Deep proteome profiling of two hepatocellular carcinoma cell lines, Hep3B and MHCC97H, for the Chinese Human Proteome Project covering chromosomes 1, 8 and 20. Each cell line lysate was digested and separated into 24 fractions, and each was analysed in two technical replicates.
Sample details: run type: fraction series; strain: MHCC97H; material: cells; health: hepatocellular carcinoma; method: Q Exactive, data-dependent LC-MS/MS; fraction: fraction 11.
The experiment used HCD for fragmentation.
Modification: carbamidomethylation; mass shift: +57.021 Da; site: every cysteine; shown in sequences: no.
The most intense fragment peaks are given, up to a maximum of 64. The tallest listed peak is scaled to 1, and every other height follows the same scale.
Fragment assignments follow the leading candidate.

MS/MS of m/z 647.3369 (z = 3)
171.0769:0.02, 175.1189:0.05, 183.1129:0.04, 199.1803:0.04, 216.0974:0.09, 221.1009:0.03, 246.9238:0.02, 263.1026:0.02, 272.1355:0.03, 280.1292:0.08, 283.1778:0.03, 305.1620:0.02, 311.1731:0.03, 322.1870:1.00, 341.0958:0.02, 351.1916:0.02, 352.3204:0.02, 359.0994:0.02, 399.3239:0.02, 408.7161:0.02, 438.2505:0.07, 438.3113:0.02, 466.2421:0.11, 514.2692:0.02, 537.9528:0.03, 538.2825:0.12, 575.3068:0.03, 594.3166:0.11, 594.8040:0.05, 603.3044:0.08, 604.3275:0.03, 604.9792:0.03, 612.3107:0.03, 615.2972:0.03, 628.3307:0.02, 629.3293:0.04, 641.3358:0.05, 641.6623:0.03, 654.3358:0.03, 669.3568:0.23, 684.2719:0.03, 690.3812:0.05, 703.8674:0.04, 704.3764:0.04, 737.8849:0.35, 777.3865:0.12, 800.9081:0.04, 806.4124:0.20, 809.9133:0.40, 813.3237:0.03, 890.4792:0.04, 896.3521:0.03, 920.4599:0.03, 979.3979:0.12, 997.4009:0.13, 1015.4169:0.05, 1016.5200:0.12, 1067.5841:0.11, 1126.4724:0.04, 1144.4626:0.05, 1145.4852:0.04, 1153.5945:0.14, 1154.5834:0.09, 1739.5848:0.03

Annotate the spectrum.
| m/z | ion |
|---|---|
| 175.12 | y1 |
| 216.10 | b3 |
| 263.10 | internal-DF |
| 305.16 | y2-17 |
| 311.17 | b4-18 |
| 322.19 | y2 |
| 408.72 | b8^2 |
| 466.24 | b5 |
| 514.27 | y9^2 |
| 575.31 | a6 |
| 603.30 | b6 |
| 628.33 | y17^3 |
| 641.34 | p-18^3 |
| 641.66 | p-17^3 |
| 654.34 | b13^2 |
| 669.36 | y12^2 |
| 703.87 | b14^2 |
| 737.88 | y13^2 |
| 777.39 | y7 |
| 800.91 | b16-18^2 |
| 806.41 | y14^2 |
| 809.91 | b16^2 |
| 890.48 | y8 |

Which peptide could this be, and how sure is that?
* GASLHHGRPHLGSVPDFR [very high, 99%]